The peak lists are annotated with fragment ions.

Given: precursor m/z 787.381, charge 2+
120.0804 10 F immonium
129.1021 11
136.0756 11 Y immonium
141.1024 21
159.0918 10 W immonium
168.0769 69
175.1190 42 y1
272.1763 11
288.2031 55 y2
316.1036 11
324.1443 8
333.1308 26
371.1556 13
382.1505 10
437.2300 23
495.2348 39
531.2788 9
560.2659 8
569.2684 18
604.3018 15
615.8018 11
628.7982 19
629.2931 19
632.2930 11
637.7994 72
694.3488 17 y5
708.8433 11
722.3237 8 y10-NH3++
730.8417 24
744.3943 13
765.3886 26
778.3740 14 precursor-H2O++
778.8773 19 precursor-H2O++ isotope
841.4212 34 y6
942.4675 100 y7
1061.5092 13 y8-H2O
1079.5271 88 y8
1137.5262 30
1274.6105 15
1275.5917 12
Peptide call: IW[Dioxidation]YHTFYNELR
Confidence: toss-up
Lower-ranked matches: none close
Neutral mass: 1572.747 Da

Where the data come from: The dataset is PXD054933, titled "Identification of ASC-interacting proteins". Source species: Mus musculus. Immunoprecipitation-mass spectrometry with an anti-ASC antibody was used to find proteins that interact with ASC during NLRP3 inflammasome stimulation. Wild-type and Asc knockout mouse bone marrow-derived macrophages were stimulated with LPS and ATP. The knockout IP serves as the background control. BMDMs primed with LPS (500 ng/mL, 4 h) then ATP (5 mM, 20 min); lysates immunoprecipitated with anti-ASC antibody; LC-MS/MS on Q Exactive HF. Experimental condition: material: bone marrow-derived macrophages; genotype: Asc knockout; treatment: LPS plus ATP; dose: LPS 500 ng/mL, ATP 5 mM; extract: anti-ASC immunoprecipitation. Proteolysis was carried out with trypsin. The peptide ions were fragmented by HCD; the mass spectrometer was Q Exactive HF.